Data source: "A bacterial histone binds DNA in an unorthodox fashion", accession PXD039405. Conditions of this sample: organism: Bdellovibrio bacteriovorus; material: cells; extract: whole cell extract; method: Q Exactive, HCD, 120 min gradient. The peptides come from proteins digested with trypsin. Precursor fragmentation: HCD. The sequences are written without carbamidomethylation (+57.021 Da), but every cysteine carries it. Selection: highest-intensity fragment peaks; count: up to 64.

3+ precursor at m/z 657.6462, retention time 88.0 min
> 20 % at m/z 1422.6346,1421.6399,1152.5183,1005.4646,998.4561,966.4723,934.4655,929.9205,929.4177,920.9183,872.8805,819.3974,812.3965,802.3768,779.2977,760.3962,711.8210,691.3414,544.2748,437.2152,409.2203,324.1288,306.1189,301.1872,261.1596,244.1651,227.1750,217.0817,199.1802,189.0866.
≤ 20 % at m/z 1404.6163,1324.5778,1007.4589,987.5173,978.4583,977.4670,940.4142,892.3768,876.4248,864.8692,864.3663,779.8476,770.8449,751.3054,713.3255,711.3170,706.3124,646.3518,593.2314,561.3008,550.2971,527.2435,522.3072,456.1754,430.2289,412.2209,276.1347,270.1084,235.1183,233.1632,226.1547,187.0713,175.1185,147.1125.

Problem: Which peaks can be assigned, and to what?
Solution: y1 = 147.1125, int. GE = 187.0713, a2 = 199.1802, y2-H2O = 226.1547, b2 = 227.1750, int. HP = 235.1183, y2 = 244.1651, int. PGD = 270.1084, int. FQ = 276.1347, y3 = 301.1872, int. GEH-H2O = 306.1189, int. GEH = 324.1288, y4-H2O = 412.2209, y4 = 430.2289, int. LGEH = 437.2152, int. PGDGE = 456.1754, y5-NH3 = 527.2435, y5 = 544.2748, b5 = 550.2971, y6 = 691.3414, y13 2+ = 711.3170, y13 2+ M+1 = 711.8210, y14-H2O 2+ = 770.8449, y14 2+ = 779.8476, y7-NH3 = 802.3768, b8 = 819.3974, y16-NH3 2+ = 864.3663, y16-NH3 2+ M+1 = 864.8692, y16 2+ = 872.8805, b9 = 876.4248, y17-NH3 2+ = 920.9183, y17 2+ = 929.4177, y17 2+ M+1 = 929.9205, y8 = 966.4723, a10 = 977.4670, b10 = 1005.4646, b11 = 1152.5183, y12 = 1324.5778, y13-NH3 = 1404.6163, y13 = 1421.6399, y13 M+1 = 1422.6346

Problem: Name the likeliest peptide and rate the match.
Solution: ILGEHPGDGEFQFNEGPK
Est. probability: 0.99